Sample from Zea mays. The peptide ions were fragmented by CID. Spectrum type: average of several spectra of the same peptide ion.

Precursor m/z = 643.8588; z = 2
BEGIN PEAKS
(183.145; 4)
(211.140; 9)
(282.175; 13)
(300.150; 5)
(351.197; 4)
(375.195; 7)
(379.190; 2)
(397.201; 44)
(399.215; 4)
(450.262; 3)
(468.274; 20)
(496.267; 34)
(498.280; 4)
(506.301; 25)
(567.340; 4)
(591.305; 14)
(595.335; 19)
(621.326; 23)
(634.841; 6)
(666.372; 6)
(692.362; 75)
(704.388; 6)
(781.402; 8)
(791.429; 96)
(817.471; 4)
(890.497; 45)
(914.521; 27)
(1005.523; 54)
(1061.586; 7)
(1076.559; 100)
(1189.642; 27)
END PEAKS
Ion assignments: a2 = 183.15 | b2 = 211.14 | b3 = 282.18 | LAD internal = 300.15 | b4-18 = 379.19 | b4 = 397.20 | LADV internal = 399.22 | a5 = 468.27 | b5 = 496.27 | y4 = 506.30 | a6 = 567.34 | b6 = 595.34 | y5 = 621.33 | precursor-18^2 = 634.84 | b7 = 666.37 | y6 = 692.36 | b8 = 781.40 | y7 = 791.43 | y8 = 890.50 | y9 = 1005.52 | y10 = 1076.56 | y11 = 1189.64
Assignment: PLADVVADFLAR (99%)
Chemical formula: C59H95N15O17 | Theoretical neutral mass: 1285.7030 Da | Matched intensity: 89%